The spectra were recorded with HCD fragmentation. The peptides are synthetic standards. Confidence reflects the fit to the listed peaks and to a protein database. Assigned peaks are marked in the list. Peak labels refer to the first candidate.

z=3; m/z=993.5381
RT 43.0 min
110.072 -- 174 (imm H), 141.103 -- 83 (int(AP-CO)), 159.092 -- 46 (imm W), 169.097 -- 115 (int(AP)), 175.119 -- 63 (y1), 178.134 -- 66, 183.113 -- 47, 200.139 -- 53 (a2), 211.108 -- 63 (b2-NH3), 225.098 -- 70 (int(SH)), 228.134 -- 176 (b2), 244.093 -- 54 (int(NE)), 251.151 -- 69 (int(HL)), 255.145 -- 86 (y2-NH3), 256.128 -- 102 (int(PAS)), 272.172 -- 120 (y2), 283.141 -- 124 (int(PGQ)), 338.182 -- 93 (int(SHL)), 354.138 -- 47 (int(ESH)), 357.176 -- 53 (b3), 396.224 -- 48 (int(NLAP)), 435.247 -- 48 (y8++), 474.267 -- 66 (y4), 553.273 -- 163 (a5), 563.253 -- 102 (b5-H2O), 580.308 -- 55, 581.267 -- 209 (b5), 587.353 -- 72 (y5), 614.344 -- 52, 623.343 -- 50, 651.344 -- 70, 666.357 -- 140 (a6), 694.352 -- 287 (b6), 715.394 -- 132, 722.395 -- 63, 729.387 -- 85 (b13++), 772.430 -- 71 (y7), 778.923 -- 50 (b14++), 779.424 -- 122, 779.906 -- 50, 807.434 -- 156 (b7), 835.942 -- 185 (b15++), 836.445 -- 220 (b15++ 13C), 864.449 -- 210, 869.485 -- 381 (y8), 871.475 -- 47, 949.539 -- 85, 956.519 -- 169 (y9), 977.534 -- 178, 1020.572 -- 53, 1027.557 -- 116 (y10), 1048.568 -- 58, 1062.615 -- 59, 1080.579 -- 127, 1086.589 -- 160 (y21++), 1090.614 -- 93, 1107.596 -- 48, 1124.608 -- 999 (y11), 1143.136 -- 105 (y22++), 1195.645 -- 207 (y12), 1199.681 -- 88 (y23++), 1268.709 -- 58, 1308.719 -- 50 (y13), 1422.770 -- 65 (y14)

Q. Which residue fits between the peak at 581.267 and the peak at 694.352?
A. The gap amounts to 113.085; the matching residue is leucine or isoleucine (L/I) at residue mass 113.084.

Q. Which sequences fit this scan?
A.
1. LNESHLLPRGPGWVNLAPASPGQLTTPR (very high, 99%)

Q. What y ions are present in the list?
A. y1, y2, y4, y5, y7, y8, y9, y10, y11, y12, y13, y14, y21, y22 and y23.

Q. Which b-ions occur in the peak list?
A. b2, b3, b5, b6, b7, b13, b14 and b15.

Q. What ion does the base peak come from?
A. Ion y11 is the peak at m/z 1124.608: the last 11 residues (PASPGQLTTPR), charge 1+.

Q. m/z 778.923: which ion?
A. The peak at m/z 778.923 comes from b14++, that is, the first 14 residues (LNESHLLPRGPGWV), charge 2+.